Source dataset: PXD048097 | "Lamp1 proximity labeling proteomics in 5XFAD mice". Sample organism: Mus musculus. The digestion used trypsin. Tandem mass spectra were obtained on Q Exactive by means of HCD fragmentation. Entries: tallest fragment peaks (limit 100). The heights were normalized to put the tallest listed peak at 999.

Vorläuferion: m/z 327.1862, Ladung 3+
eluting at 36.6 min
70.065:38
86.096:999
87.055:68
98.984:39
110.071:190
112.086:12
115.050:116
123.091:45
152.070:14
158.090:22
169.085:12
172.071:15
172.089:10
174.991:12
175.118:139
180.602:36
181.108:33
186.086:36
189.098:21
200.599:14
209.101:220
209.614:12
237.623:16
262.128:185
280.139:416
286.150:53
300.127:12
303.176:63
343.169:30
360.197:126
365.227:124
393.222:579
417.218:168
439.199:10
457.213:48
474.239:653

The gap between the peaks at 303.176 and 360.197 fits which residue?
The distance between the peaks is 57.021, which fits the residue mass of glycine (G), 57.021.

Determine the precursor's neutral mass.
978.537 Da. Working: subtract the proton mass 1.00728 from the m/z, then multiply by 3.

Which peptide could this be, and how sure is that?
1. HAALLGGGQR (0.99)

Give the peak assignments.
imm L/I = 86.10, int(GG-CO) = 87.06, imm H = 110.07, imm R-NH3 = 112.09, int(GG) = 115.05, y1-NH3 = 158.09, int(GGG) = 172.07, y3-NH3^2 = 172.09, y1 = 175.12, y3^2 = 180.60, a2 = 181.11, int(GQ) = 186.09, y4-NH3^2 = 200.60, b2 = 209.10, y5^2 = 237.62, b3-H2O = 262.13, b3 = 280.14, y2-NH3 = 286.15, int(GGGQ) = 300.13, y2 = 303.18, y3-NH3 = 343.17, y3 = 360.20, a4 = 365.23, b4 = 393.22, y4 = 417.22, y5-NH3 = 457.21, y5 = 474.24

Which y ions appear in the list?
y1, y2, y3, y4 and y5.

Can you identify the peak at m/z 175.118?
For m/z 175.118, the assignment is y1: the last residue (R), charge 1+.

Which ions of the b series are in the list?
b2, b3 and b4.